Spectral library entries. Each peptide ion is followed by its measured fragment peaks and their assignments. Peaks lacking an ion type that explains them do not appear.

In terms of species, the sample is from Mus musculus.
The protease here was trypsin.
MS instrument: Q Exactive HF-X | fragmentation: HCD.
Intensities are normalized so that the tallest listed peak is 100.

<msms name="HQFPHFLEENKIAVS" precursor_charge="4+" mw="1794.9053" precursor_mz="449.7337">
<moz>266.125 324.156 397.691 413.193 518.756 583.275 640.298 647.305 704.341 752.380 794.371 907.454 1279.580</moz>
<RelativeIntensity>57 100 58 38 27 32 27 51 15 11 13 8 8</RelativeIntensity>
<ion>"b2" "b5²⁺" "b6²⁺" "b3" "b8²⁺" "b9²⁺" "b10²⁺" "b5" "b11²⁺" "b12-NH3²⁺" "b6" "b7" "b10"</ion>
</msms>
Estimated confidence: high

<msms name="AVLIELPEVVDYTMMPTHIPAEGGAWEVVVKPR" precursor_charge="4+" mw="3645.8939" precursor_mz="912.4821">
<moz>272.172 284.197 314.171 326.171 356.218 369.286 397.288 400.266 425.239 427.254 449.250 499.335 526.323 598.405 639.412 697.472 747.906 826.519 972.026 1003.510 1037.551 1103.079 1153.601 1197.675 1235.127 1292.642 1342.176 1391.717 1494.808 1504.762 1607.874</moz>
<RelativeIntensity>9 54 6 31 24 7 12 8 13 10 9 9 28 8 9 9 25 9 25 26 11 9 17 12 15 26 23 12 100 10 6</RelativeIntensity>
<ion>"y2" "b3" "internal-VVD" "internal-PEV" "internal-LIE" "a4" "b4" "y3" "internal-PEVV" "internal-EVVV" "internal-PTHI" "y4" "b5" "y5" "b6" "y6" "y14²⁺" "y7" "y18²⁺" "y27³⁺" "y19²⁺" "y20²⁺" "y21²⁺" "y11" "y22²⁺" "y23²⁺" "y24²⁺" "y25²⁺" "y14" "y27²⁺" "y15"</ion>
</msms>
Estimated confidence: high